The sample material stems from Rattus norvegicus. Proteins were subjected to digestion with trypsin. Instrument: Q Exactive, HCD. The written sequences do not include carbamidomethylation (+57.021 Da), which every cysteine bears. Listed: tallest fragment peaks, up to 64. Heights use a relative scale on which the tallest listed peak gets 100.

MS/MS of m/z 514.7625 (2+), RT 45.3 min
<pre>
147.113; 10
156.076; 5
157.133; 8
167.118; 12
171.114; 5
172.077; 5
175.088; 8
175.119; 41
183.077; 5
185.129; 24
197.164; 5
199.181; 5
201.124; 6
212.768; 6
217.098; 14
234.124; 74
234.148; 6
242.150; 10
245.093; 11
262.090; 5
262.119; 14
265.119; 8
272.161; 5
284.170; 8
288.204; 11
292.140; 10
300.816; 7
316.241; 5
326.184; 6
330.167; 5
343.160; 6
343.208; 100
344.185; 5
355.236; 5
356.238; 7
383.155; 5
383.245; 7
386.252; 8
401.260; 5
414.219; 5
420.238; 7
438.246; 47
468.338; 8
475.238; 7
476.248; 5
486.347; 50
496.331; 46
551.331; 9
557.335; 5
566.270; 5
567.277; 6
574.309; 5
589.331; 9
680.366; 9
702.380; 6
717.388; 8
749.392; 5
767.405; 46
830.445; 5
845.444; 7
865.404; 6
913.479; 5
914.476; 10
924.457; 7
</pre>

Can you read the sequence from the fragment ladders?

Neutral mass 1027.510 Da (precursor m/z 514.7625, 2+).

The y series is read from the C-terminus and starts from water plus a proton (19.018):
y1 147.113: +128.095 = K
y2 284.170: +137.057 = H
y4 438.246: +154.076 = a gap that could be G + P
y5 551.331: +113.085 = L/I
y6 680.366: +129.035 = E
y7 767.405: +87.039 = S
y8 914.476: +147.071 = F
Going from the last y ion to the whole peptide (MH+): 114.04 = N

Result: NFSEL(154.076 Da)HK, incomplete where a mass is shown. Mass does not tell L from I, so L stands for either.

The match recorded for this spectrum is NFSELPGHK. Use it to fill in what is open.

PG accounts for the 154.076 gap (calc. 154.074).
The peptide's calculated mass is 1027.509 Da.

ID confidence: very strong, 99%
Peak labels:
- y(1), 147.113
- a(2), 234.124
- b(2)-NH3, 245.093
- b(2), 262.119
- y(2), 284.170
- PGH internal, 292.140
- SEL internal, 330.167
- y(4)-H2O, 420.238
- y(4), 438.246
- y(5), 551.331
- y(6), 680.366
- y(7)-H2O, 749.392
- y(7), 767.405
- y(8), 914.476
Looks chimeric with: LAQQLTAER (2+, m/z 515.29): y(1) 175.119, b(2) 185.129, y(4) 476.248, y(5) 589.331, y(6) 717.388, y(7) 845.444